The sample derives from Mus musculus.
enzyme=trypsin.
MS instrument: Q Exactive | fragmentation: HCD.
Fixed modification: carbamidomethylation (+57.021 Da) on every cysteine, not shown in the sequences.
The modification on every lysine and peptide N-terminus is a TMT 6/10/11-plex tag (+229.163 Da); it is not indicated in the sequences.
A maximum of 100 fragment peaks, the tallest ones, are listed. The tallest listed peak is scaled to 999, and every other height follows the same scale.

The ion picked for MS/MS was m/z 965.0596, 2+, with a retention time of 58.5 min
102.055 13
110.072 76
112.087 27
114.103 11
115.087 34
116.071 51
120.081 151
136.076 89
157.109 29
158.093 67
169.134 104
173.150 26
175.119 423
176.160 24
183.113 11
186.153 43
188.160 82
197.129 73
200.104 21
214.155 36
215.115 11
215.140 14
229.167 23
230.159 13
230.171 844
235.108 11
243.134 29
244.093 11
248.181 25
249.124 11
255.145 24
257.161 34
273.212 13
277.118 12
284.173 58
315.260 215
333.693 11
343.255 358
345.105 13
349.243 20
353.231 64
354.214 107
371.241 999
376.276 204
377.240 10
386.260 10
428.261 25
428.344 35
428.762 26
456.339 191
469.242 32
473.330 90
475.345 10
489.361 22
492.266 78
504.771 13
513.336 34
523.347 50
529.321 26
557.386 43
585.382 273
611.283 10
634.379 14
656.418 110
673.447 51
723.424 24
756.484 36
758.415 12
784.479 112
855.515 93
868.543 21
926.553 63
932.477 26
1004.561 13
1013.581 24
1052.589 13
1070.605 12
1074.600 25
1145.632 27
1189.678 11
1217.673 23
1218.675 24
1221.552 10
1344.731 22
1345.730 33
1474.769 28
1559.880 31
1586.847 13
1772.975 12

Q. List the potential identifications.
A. {"LLEAQAASGFLLDPVR": "99%"}

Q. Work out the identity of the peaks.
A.
ion	m/z
immonium E	102.055
immonium R-NH3	112.087
immonium F	120.081
y1-H2O+	157.109
y1-NH3+	158.093
int PV-CO	169.134
y1+	175.119
int PV	197.129
int AQ	200.104
int LE-CO	215.140
tag ion	230.171
int LE	243.134
y2-NH3+	257.161
a1+	315.260
b1+	343.255
y3-H2O+	353.231
y3-NH3+	354.214
y3+	371.241
a2+	428.344
b2+	456.339
y4-NH3+	469.242
a3+	557.386
b3+	585.382
b4+	656.418
a5+	756.484
b5+	784.479
b6+	855.515
b7+	926.553
b8+	1013.581
b9-H2O+	1052.589
b9+	1070.605
y10+	1074.600
y11+	1145.632
a10+	1189.678
b10+	1217.673
b10+ isotope	1218.675
y13+	1344.731
y13+ isotope	1345.730
y15+	1586.847

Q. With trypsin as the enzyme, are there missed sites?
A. No site was missed.